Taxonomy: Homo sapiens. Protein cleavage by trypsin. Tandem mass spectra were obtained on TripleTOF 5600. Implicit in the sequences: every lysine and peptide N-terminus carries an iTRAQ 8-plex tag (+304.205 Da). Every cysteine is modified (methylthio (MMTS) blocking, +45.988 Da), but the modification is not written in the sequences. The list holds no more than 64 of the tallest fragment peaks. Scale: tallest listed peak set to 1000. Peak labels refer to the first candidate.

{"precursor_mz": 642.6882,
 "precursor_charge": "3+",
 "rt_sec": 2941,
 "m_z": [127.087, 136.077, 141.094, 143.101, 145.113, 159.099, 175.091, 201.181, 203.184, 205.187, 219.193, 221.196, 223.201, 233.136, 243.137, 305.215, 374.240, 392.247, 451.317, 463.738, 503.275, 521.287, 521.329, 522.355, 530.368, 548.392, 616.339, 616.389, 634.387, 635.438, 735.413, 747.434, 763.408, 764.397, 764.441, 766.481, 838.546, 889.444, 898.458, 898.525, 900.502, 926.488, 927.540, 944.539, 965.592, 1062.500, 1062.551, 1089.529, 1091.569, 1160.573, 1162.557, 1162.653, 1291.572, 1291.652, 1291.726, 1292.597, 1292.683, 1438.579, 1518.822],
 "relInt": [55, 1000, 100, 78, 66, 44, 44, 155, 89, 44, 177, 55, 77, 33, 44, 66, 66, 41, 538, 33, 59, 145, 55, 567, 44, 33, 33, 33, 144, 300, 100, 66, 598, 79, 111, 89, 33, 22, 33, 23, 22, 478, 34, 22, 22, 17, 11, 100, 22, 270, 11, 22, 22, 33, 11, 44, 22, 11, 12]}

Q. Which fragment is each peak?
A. y1 451.317; y2 522.355; y3 635.438; y4 766.481; y8 1292.683; b1 392.247; b2 521.287; b4 763.408; b5 926.488; b6 1089.529; b7 1160.573; b2-H2O 503.275; a4 735.413; immonium Y 136.077

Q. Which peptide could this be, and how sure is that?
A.
- SEIEYYAMLAK (0.99)

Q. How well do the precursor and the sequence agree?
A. Since the calculated m/z is 642.6883, the error works out to -0.1 ppm.

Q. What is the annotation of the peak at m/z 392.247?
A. m/z 392.247: b1, the first residue (S), charge 1+.

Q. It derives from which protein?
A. Large ribosomal subunit protein eL30 (RPL30, P62888), residues 58 to 68.